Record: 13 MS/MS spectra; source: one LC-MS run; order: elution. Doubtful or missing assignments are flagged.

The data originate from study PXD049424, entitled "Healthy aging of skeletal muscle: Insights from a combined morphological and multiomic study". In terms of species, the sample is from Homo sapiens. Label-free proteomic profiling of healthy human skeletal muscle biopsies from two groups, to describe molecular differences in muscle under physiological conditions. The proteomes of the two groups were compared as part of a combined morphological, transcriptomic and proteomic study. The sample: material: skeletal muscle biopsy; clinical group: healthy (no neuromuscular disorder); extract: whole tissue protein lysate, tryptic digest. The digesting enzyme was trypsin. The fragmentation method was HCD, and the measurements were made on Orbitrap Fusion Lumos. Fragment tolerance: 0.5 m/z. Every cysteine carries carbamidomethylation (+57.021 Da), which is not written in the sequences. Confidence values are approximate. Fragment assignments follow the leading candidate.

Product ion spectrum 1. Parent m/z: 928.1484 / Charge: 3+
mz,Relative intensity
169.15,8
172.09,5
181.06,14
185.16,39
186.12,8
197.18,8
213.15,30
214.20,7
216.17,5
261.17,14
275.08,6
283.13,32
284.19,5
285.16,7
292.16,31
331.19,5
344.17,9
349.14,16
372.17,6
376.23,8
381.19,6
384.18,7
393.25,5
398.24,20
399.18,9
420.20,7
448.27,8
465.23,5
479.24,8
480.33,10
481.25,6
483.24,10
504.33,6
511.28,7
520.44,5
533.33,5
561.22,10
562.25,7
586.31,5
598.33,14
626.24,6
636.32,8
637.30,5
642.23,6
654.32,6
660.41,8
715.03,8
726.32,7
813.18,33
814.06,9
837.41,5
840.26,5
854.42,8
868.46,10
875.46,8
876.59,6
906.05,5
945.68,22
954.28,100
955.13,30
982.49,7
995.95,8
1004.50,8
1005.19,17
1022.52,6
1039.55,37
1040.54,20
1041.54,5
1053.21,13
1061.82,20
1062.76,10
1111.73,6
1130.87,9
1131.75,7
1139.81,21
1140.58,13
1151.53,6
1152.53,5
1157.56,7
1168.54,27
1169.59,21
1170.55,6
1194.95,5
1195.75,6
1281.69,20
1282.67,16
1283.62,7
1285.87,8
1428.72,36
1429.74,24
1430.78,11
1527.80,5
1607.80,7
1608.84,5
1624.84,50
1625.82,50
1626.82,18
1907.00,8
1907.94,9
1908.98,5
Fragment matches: {"a2": 185.16, "b2": 213.15, "y2": 261.17, "b3": 376.23, "y3-NH3": 381.19, "y3": 398.24, "b4": 504.33, "y4": 511.28, "y9²⁺": 520.44, "a5": 533.33, "b5": 561.22, "y5": 598.33, "b6": 660.41, "y12²⁺": 715.03, "y6": 726.32, "y14²⁺": 813.18, "y7-NH3": 837.41, "y7": 854.42, "b8": 875.46, "b8 M+1": 876.59, "y17²⁺": 954.28, "y8": 982.49, "y18²⁺": 1004.50, "y9-NH3": 1022.52, "y9": 1039.55, "y9 M+1": 1040.54, "y19²⁺": 1061.82, "y21²⁺": 1139.81, "y10-NH3": 1151.53, "y10-NH3 M+1": 1152.53, "b11": 1157.56, "y10": 1168.54, "y10 M+1": 1169.59, "y11": 1281.69, "y11 M+1": 1282.67, "y12": 1428.72, "y12 M+1": 1429.74, "y13": 1527.80, "y14-NH3": 1607.80, "y14-NH3 M+1": 1608.84, "y14": 1624.84, "y14 M+1": 1625.82, "y17": 1907.00, "y17 M+1": 1907.94}
ID: VIYQGVNTPGQPVFLEGQQQSLHNK picked at isotope +1 (leaning, 80%); else anything else (doubtful, 20%)

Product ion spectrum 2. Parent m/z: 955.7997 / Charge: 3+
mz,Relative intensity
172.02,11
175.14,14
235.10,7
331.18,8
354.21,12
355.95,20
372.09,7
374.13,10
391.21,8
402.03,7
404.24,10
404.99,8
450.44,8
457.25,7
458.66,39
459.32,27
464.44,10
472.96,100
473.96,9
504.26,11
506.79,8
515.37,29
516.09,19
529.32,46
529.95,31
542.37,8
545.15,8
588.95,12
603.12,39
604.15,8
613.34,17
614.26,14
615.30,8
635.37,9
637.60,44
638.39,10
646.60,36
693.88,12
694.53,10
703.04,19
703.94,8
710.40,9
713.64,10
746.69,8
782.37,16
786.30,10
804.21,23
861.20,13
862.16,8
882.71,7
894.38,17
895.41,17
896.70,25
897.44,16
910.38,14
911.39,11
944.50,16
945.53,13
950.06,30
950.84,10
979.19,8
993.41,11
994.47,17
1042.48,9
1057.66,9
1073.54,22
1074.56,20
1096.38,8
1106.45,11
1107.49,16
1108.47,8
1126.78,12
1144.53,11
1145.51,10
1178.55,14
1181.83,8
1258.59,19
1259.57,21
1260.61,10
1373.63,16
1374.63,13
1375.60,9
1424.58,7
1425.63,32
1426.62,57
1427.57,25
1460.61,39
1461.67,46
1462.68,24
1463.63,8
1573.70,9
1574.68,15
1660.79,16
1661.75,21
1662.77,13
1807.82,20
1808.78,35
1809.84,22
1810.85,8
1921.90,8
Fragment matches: {"y1": 175.14, "b6²⁺": 355.95, "y3-NH3": 374.13, "y3": 391.21, "b7²⁺": 404.24, "b8²⁺": 472.96, "y4": 504.26, "b9²⁺": 529.32, "b4": 542.37, "b10²⁺": 603.12, "b5": 613.34, "y5": 635.37, "b11²⁺": 646.60, "b12-H2O²⁺": 693.88, "b12²⁺": 703.04, "b6": 710.40, "b13²⁺": 746.69, "y6": 782.37, "b14²⁺": 804.21, "b15²⁺ or y22³⁺": 861.20, "y7-NH3": 894.38, "b16²⁺": 896.70, "y7": 911.39, "b8": 944.50, "precursor-H2O³⁺": 950.06, "b18²⁺": 1042.48, "b9": 1057.66, "y9": 1145.51, "b20²⁺": 1181.83, "y10": 1259.57, "y10 M+1": 1260.61, "y11": 1374.63, "y11 M+1": 1375.60, "y12": 1461.67, "y12 M+1": 1462.68, "y13": 1574.68, "y14": 1661.75, "y14 M+1": 1662.77, "y15": 1808.78, "y15 M+1": 1809.84, "y16": 1921.90}
ID: KRQEAPPHIFSISDNAYQ(+0.98)FMLTDR (tentative, 45%); else KRQEAPPHIFSISDN(+0.98)AYQFMLTDR (tentative, 45%)

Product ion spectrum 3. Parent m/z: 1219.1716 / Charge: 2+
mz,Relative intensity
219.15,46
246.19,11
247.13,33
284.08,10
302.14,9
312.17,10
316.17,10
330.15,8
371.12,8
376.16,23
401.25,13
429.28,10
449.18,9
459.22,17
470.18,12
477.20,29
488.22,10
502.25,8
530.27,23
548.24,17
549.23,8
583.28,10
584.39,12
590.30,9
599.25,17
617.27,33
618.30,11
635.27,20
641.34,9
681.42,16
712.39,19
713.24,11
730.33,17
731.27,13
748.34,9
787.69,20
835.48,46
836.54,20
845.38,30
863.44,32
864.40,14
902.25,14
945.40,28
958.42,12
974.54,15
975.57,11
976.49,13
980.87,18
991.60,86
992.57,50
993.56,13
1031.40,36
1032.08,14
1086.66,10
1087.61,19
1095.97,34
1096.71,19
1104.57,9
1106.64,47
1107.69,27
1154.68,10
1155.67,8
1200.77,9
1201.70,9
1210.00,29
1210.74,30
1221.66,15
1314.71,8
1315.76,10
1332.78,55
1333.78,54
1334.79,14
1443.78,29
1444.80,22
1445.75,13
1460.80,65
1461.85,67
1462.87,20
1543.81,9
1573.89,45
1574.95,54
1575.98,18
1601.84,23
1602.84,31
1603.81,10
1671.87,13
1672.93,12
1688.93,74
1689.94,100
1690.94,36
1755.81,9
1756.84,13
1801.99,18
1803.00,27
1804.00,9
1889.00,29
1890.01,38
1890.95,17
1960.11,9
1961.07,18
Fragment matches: {"a2": 219.15, "y2": 246.19, "b2": 247.13, "b3": 376.16, "a4": 449.18, "b4-H2O": 459.22, "b4": 477.20, "b5-H2O": 530.27, "b5": 548.24, "b5 M+1": 549.23, "y5": 584.39, "b6-H2O": 617.27, "b6-H2O M+1": 618.30, "b6": 635.27, "y6": 681.42, "b7-H2O": 730.33, "b7": 748.34, "y8": 835.48, "y8 M+1": 836.54, "b8-H2O": 845.38, "b8": 863.44, "b8 M+1": 864.40, "y16²⁺": 902.25, "b9-H2O": 958.42, "y9-NH3": 974.54, "y9-NH3 M+1": 975.57, "b9": 976.49, "y9": 991.60, "y9 M+1": 992.57, "y20²⁺": 1095.97, "y10": 1106.64, "y10 M+1": 1107.69, "y11-H2O": 1201.70, "b12-NH3": 1314.71, "y12-NH3": 1315.76, "y12": 1332.78, "y12 M+1": 1333.78, "y13-H2O": 1443.78, "y13": 1461.85, "y13 M+1": 1462.87, "y14": 1574.95, "y14 M+1": 1575.98, "b14": 1602.84, "b14 M+1": 1603.81, "a15 or y15-H2O": 1671.87, "y15": 1689.94, "y15 M+1": 1690.94, "b16": 1756.84, "y16": 1803.00, "y16 M+1": 1804.00, "y17": 1890.01, "y17 M+1": 1890.95, "y18": 1961.07}
ID: FVETASIDIQ(+0.98)IIDRPGPPQIVK (leaning, 75%); else anything else (doubtful, 25%)

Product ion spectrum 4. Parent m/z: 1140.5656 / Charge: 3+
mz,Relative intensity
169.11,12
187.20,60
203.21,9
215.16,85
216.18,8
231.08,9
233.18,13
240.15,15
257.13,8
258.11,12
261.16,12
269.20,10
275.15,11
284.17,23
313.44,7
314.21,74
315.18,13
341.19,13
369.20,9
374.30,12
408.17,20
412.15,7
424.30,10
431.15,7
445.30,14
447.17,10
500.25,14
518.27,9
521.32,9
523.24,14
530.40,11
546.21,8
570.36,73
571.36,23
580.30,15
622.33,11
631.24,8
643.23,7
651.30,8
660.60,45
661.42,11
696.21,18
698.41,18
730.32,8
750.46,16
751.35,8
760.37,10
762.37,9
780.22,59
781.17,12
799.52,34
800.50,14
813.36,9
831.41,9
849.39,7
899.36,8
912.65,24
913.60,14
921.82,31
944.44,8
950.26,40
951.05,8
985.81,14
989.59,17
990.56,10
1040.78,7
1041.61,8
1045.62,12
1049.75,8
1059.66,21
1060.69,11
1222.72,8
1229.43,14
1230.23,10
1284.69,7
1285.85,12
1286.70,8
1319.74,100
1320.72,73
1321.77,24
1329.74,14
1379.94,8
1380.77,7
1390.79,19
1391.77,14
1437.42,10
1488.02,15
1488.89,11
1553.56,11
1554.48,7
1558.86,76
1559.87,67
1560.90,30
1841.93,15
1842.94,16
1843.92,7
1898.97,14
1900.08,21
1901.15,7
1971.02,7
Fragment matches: {"a2": 187.20, "b2": 215.16, "y2-H2O": 257.13, "y2-NH3": 258.11, "y2": 275.15, "b3": 314.21, "y3": 374.30, "b4": 445.30, "a5": 518.27, "y9²⁺": 530.40, "b5": 546.21, "y5": 570.36, "y5 M+1": 571.36, "b6-H2O": 643.23, "y11²⁺": 660.60, "y6": 698.41, "b7": 762.37, "y14²⁺": 780.22, "y7": 799.52, "y7 M+1": 800.50, "b8-H2O": 831.41, "b8": 849.39, "y8": 912.65, "y8 M+1": 913.60, "y17²⁺": 921.82, "b9-H2O": 944.44, "y18²⁺": 950.26, "y19²⁺": 985.81, "y9": 1059.66, "y9 M+1": 1060.69, "y10": 1222.72, "y11": 1319.74, "y11 M+1": 1320.72, "y25²⁺": 1329.74, "y12": 1390.79, "y12 M+1": 1391.77, "y14": 1558.86, "y14 M+1": 1559.87, "y17": 1841.93, "y17 M+1": 1842.94, "y18": 1898.97}
ID: DVVMTDTSLTEEQ(+0.98)AGPGEPAAPYFITKPVVQK (tentative, 45%); else DVVMTDTSLTEEQAGPGEPAAPYFITKPVVQK picked at isotope +1 (doubtful, 10%); else anything else (tentative, 45%)

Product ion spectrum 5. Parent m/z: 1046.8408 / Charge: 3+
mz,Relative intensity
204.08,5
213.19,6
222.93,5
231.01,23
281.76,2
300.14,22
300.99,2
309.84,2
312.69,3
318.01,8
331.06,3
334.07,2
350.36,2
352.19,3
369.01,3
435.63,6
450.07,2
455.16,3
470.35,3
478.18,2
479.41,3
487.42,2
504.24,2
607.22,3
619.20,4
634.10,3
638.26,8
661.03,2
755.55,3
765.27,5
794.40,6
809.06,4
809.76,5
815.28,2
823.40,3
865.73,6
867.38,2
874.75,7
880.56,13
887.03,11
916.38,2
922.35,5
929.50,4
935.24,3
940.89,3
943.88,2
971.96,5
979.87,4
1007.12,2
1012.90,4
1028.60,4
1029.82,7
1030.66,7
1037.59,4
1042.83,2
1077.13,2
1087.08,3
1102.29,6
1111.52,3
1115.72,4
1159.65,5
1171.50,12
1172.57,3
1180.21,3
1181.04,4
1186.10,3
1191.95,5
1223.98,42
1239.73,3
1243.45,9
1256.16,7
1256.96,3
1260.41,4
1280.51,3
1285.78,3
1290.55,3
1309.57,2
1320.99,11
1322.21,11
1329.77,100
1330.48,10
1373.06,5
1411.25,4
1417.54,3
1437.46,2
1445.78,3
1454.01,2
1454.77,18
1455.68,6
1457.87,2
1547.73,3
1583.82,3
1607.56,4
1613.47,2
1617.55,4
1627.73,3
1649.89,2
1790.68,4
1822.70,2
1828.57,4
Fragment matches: {"b2": 231.01, "b3-H2O": 300.14, "b3": 318.01, "b8": 867.38, "y24³⁺": 887.03, "y21-NH3²⁺ or y21-H2O²⁺": 1171.50, "y22²⁺": 1223.98, "y11-NH3": 1243.45, "y11": 1260.41, "y24-H2O²⁺ or y24-NH3²⁺": 1320.99, "y24²⁺": 1329.77, "y25²⁺": 1411.25, "y12": 1417.54, "y26²⁺": 1454.77}
ID: TESYPDSSTLVIDIAER(+0.98)DDSGVYHINLK (leaning, 75%); else anything else (doubtful, 25%)

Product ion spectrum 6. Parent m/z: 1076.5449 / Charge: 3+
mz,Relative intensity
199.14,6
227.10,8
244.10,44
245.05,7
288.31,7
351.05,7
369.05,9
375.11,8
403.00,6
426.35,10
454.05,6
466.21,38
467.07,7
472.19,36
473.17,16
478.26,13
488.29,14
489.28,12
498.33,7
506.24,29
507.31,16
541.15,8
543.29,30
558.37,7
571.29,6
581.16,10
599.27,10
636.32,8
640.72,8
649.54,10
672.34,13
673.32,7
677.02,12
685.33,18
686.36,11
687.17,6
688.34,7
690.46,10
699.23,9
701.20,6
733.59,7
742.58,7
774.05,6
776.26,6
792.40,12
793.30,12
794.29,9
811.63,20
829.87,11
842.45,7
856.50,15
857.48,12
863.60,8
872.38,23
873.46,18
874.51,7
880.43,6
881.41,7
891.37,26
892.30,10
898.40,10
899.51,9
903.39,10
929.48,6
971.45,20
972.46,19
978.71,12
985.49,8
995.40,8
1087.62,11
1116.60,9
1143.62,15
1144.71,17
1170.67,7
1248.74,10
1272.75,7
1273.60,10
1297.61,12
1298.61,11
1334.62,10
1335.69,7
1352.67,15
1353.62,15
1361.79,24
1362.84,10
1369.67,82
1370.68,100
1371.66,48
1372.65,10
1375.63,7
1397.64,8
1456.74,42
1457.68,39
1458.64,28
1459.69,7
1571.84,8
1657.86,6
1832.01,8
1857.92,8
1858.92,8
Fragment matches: {"y2-NH3": 227.10, "y2": 244.10, "y4": 472.19, "y4 M+1": 473.17, "a4": 478.26, "b4-H2O": 488.29, "b4": 506.24, "y5": 543.29, "y6": 672.34, "y6 M+1": 673.32, "y13²⁺": 685.33, "b13²⁺": 699.23, "b16²⁺": 829.87, "b8": 856.50, "y17-H2O²⁺": 863.60, "y8": 872.38, "b9": 971.45, "b19²⁺": 978.71, "y9": 985.49, "y11": 1143.62, "y12": 1272.75, "b26-NH3²⁺ or b26-H2O²⁺": 1334.62, "y13-NH3 or y27-H2O²⁺": 1352.67, "y27²⁺": 1361.79, "y13": 1369.67, "b13": 1397.64, "y14": 1456.74, "y14 M+1": 1457.68, "b15": 1571.84, "b18": 1858.92}
ID: KYTLPPGVDPTQ(+0.98)VSSSLSPEGTLTVEAPMPK (tentative, 55%); else KYTLPPGVDPTQVSSSLSPEGTLTVEAPMPK picked at isotope +1 (doubtful, 5%); else anything else (tentative, 40%)

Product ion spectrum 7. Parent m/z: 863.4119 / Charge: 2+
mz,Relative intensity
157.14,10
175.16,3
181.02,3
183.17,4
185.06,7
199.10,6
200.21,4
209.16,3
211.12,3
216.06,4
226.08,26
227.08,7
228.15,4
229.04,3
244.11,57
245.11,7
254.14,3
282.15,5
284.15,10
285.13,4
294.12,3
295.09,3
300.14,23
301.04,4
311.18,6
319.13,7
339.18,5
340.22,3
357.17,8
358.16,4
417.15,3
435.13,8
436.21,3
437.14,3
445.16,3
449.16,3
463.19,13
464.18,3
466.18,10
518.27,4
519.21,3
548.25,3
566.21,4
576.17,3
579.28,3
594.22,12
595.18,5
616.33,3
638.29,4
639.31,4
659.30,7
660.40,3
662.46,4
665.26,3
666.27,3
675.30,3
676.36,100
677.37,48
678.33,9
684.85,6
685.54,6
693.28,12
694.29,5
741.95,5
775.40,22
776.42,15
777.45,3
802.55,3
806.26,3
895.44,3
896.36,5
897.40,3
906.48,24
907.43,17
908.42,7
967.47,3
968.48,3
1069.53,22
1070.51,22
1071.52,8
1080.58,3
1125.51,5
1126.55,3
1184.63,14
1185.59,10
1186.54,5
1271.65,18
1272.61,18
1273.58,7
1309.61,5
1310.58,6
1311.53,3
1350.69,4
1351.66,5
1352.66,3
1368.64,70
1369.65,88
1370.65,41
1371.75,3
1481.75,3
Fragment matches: no assignments
ID: no peptide assigned

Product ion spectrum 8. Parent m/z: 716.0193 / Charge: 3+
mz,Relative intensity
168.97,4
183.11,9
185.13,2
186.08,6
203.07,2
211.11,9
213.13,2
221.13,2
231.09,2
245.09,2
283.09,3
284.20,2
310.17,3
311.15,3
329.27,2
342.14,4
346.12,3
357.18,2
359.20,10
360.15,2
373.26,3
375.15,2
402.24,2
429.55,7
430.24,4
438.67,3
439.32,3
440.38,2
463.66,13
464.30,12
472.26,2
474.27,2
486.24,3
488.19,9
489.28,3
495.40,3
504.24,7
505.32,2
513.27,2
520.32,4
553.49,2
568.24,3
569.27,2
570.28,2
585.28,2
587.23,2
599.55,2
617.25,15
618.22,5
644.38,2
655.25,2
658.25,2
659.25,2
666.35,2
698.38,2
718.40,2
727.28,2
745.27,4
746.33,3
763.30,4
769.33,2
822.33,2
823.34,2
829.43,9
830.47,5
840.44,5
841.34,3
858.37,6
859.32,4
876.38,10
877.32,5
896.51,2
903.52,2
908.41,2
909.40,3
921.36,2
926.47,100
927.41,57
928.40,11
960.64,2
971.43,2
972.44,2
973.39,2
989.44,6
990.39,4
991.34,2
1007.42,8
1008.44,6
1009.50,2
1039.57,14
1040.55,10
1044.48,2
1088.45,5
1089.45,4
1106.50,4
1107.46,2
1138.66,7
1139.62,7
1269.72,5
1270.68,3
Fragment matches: {"b2": 186.08, "y3-NH3": 342.14, "b3": 346.12, "y3": 359.20, "y3 M+1": 360.15, "y8²⁺": 463.66, "b5-H2O": 486.24, "y4": 488.19, "y4 M+1": 489.28, "y9²⁺": 520.32, "b6-H2O": 587.23, "y5": 617.25, "y5 M+1": 618.22, "b7-NH3": 659.25, "y6-H2O": 698.38, "b8-H2O": 745.27, "b8": 763.30, "y7": 829.43, "y7 M+1": 830.47, "b9-H2O": 858.37, "b9": 876.38, "b9 M+1": 877.32, "y8": 926.47, "y8 M+1": 927.41, "b10-H2O": 989.44, "b10": 1007.42, "b10 M+1": 1008.44, "y9": 1039.57, "y9 M+1": 1040.55, "b11-H2O": 1088.45, "b11": 1106.50, "b11 M+1": 1107.46, "y10": 1138.66, "y11": 1269.72, "y11 M+1": 1270.68}
ID: GQCSATASLMVLPLVEEPSR picked at isotope +1 (fairly confident, 85%); else anything else (doubtful, 15%)
Calculated monoisotopic mass: 2144.0606 Da
Protein: Titin (TTN, Q8WZ42)

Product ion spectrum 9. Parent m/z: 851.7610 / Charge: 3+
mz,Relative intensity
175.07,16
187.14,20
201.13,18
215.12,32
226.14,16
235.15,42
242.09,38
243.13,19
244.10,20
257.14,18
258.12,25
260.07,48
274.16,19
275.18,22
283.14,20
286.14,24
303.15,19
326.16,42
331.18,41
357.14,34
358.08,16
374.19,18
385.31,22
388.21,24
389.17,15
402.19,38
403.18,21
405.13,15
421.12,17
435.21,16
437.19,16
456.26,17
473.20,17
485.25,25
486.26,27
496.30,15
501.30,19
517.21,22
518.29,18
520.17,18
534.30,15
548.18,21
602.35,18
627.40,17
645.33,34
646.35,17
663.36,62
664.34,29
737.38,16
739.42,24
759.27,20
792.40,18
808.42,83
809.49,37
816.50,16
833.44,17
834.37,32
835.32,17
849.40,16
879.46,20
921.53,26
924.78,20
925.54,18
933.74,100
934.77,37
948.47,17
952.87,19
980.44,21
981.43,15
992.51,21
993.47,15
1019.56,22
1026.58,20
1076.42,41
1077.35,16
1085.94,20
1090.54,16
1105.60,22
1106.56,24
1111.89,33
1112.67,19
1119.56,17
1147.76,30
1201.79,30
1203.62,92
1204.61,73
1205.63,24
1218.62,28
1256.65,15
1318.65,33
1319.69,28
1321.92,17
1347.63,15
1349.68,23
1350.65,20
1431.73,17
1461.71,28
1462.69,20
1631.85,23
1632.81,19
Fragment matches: no assignments
ID: unassigned

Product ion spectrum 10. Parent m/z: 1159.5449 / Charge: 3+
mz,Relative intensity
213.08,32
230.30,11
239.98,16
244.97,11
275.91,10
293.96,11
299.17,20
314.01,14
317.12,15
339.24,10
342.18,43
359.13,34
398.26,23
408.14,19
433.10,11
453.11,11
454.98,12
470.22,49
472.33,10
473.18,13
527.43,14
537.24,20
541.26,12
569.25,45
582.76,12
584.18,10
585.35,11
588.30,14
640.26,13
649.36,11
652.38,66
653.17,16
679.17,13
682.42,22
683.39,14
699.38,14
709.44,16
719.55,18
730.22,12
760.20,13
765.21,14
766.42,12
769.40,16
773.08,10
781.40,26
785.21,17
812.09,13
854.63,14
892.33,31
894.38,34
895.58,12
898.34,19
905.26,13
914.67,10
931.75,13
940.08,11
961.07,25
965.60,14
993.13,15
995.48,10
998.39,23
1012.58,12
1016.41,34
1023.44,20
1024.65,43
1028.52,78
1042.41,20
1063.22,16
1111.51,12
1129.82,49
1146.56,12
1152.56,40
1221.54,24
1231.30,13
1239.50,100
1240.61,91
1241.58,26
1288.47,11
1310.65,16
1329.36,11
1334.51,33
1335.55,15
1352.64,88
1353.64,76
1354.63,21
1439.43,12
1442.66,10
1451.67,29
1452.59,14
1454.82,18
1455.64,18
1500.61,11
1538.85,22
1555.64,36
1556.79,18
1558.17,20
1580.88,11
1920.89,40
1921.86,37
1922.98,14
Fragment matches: {"b4-H2O": 299.17, "b4": 317.12, "b5-H2O": 398.26, "y3": 408.14, "y4": 537.24, "b7-H2O": 640.26, "y5": 652.38, "b15-H2O²⁺": 769.40, "y7": 894.38, "b18-H2O²⁺": 940.08, "y16²⁺": 961.07, "b10-H2O": 998.39, "b10": 1016.41, "y8": 1023.44, "b11-H2O": 1111.51, "y9": 1152.56, "y10-H2O or y21-H2O²⁺": 1221.54, "y10": 1239.50, "y10 M+1": 1240.61, "b13-H2O": 1310.65, "y11": 1352.64, "y11 M+1": 1353.64, "b14": 1442.66, "y12": 1451.67, "y12 M+1": 1452.59, "b15": 1555.64, "b15 M+1": 1556.79, "y16": 1920.89, "y16 M+1": 1921.86}
ID: SAGTVELDDQIQANLPDEQVLSEEEIDENFK picked at isotope +1 (leaning, 70%); else SAGTVELDDQIQ(+0.98)ANLPDEQVLSEEEIDENFK (doubtful, 10%); else SAGTVELDDQIQAN(+0.98)LPDEQVLSEEEIDENFK (doubtful, 5%); else anything else (doubtful, 15%)
Protein: Calpain-1 catalytic subunit (CAPN1, P07384)

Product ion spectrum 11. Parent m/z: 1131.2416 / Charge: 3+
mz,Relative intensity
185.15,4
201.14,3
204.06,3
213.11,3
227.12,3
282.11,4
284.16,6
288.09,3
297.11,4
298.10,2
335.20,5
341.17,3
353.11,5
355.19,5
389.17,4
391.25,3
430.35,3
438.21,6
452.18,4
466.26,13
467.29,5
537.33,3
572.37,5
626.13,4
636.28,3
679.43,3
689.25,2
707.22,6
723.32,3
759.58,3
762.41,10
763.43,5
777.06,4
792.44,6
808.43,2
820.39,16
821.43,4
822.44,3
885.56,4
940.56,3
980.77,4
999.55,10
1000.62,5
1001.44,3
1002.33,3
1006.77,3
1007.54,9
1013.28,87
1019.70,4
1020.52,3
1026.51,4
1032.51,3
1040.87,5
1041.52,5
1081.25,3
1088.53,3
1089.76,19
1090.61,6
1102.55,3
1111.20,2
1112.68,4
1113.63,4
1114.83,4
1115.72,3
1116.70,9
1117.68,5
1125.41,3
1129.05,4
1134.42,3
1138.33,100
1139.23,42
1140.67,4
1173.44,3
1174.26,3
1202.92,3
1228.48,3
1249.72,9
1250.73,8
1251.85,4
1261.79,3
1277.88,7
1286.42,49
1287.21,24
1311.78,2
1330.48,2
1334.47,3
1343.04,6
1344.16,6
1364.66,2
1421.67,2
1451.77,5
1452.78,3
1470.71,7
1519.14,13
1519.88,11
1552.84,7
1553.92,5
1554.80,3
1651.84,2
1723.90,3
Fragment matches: {"b3": 284.16, "y2": 288.09, "b4": 355.19, "b5": 452.18, "y5": 572.37, "b7": 636.28, "b8": 707.22, "b9": 820.39, "b9 M+1": 821.43, "y8": 885.56, "y30-H2O³⁺ or y30-NH3³⁺": 1007.54, "y30³⁺": 1013.28, "y19²⁺": 1041.52, "y20²⁺": 1089.76, "y10": 1113.63, "b13": 1116.70, "b13 M+1": 1117.68, "y21²⁺": 1138.33, "y22²⁺": 1174.26, "y25²⁺": 1286.42, "y29²⁺": 1470.71, "y30²⁺": 1519.14, "b32²⁺": 1552.84, "y16": 1723.90}
ID: GPEAPPSALPAGAPPPCTAVTSDHLN(+0.98)SLLGNILR (doubtful, 35%); else anything else (leaning, 65%)

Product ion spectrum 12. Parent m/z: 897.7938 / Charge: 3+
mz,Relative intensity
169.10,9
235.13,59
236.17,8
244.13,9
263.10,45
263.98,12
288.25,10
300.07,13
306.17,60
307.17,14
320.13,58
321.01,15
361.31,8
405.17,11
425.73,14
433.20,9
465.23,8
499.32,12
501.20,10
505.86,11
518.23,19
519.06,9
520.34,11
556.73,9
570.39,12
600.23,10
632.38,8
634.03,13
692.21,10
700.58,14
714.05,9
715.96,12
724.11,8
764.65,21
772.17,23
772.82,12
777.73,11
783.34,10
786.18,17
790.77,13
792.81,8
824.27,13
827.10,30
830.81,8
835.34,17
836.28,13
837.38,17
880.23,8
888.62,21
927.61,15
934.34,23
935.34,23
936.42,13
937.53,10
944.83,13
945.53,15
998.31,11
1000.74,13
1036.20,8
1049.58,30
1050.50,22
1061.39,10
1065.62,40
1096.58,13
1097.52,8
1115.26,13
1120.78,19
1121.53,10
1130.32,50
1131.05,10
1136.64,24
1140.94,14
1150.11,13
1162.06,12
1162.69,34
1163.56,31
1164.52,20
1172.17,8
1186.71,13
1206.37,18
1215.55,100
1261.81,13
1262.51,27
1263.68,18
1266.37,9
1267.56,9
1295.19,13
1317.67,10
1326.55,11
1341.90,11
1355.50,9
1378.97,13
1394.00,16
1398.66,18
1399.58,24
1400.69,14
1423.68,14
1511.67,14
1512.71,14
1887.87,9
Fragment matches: {"a2": 235.13, "b2": 263.10, "y2": 306.17, "b3": 320.13, "b4": 433.20, "y4-NH3": 501.20, "y4": 518.23, "y4 M+1": 519.06, "b12²⁺": 715.96, "y7": 835.34, "y8": 934.34, "y9": 1049.58, "y9 M+1": 1050.50, "y18²⁺": 1065.62, "y19²⁺": 1130.32, "y10": 1162.69, "y10 M+1": 1163.56, "y20²⁺": 1186.71, "y21²⁺": 1215.55, "y12": 1398.66, "y13 or b13-H2O": 1511.67}
ID: VYGIEN(+0.98)QDFLLHVLDVGFLPDMR (tentative, 50%); else VYGIENQ(+0.98)DFLLHVLDVGFLPDMR (doubtful, 30%); else anything else (doubtful, 20%)

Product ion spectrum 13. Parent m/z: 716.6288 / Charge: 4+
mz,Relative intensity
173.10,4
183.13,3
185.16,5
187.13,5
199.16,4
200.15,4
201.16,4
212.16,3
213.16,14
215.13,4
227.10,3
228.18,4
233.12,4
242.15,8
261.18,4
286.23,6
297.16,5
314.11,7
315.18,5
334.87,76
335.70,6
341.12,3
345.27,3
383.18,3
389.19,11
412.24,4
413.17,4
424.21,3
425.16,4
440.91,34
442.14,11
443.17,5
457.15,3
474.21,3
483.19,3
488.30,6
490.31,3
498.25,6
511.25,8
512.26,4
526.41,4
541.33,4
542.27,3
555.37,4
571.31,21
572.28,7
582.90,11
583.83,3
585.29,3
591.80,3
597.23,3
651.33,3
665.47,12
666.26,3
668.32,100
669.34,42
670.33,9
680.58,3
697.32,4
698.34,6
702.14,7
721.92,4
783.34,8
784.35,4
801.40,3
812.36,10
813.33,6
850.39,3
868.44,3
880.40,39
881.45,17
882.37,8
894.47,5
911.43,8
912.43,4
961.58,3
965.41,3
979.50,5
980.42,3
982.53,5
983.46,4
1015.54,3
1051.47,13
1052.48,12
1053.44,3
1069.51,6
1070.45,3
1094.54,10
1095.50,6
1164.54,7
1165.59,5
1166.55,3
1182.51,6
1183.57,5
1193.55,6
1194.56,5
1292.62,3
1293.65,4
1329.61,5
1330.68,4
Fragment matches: {"b2-H2O": 183.13, "b2": 201.16, "b3-H2O": 297.16, "y6²⁺": 334.87, "y3": 345.27, "b4": 412.24, "y8²⁺": 440.91, "y4": 474.21, "b5": 511.25, "y5": 571.31, "y5 M+1": 572.28, "y6-NH3": 651.33, "b13²⁺": 665.47, "y6": 668.32, "y6 M+1": 669.34, "b7": 697.32, "y7": 783.34, "b8": 812.36, "b8 M+1": 813.33, "y8": 880.40, "y8 M+1": 881.45, "b9": 911.43, "b9 M+1": 912.43, "b10-NH3": 965.41, "y9": 979.50, "y9 M+1": 980.42, "b10": 982.53, "b11-H2O": 1051.47, "b11": 1069.51, "b11 M+1": 1070.45, "y10": 1094.54, "y10 M+1": 1095.50, "b12-H2O": 1164.54, "b12": 1182.51, "y11": 1193.55, "y11 M+1": 1194.56, "y12": 1292.62, "b13": 1329.61, "b13 M+1": 1330.68}
ID: VTNPVGEDVASIFLQVVDVPDPPEAVR picked at isotope +1 (confident, 98%)
Calculated monoisotopic mass: 2861.4811 Da
Protein: Myosin-binding protein C, fast-type (MYBPC2, Q14324)